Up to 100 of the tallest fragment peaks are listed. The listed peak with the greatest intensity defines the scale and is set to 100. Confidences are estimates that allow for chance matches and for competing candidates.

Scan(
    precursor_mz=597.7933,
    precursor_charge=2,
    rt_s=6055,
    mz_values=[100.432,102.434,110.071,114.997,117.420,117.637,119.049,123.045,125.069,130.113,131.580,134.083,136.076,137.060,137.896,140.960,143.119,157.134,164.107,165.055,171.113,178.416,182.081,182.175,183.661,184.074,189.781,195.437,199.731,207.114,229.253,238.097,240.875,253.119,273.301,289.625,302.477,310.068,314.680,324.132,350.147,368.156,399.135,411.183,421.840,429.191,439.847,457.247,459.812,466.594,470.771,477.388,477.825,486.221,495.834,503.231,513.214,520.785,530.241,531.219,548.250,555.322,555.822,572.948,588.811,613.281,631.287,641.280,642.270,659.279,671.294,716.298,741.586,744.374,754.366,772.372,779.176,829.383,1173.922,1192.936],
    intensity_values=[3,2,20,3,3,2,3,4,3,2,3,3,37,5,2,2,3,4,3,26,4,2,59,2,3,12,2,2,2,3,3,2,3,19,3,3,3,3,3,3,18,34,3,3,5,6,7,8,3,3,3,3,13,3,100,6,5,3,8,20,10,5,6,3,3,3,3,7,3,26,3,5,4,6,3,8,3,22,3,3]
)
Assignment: ETHYQLGLAY [99%]
Modified residues: none
Monoisotopic mass: 1193.5717 Da
Matched intensity: 42%
Bonds covered: 6 of 9
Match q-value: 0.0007
Species: Homo sapiens
Measured neutral mass: 1193.572 Da
Order not shown by the fragments: E1-H3, L6-G7
Annotation: 182.081 y1, 253.119 y2, 368.156 b3, 531.219 b4, 659.279 b5, 829.383 b7, 350.147 b3-H2O, 513.214 b4-H2O, 631.287 a5, 143.119 int(LG-CO), 171.113 int(LG), 429.191 int(HYQ), 110.071 imm H, 136.076 imm Y

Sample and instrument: The specimen is from Homo sapiens. Sample details: material: peripheral blood mononuclear cells; clinical group: acute myeloid leukemia; extract: HLA-bound peptides (immunoprecipitation). The peptides were not produced by a protease digestion step. The experiment used HCD for fragmentation.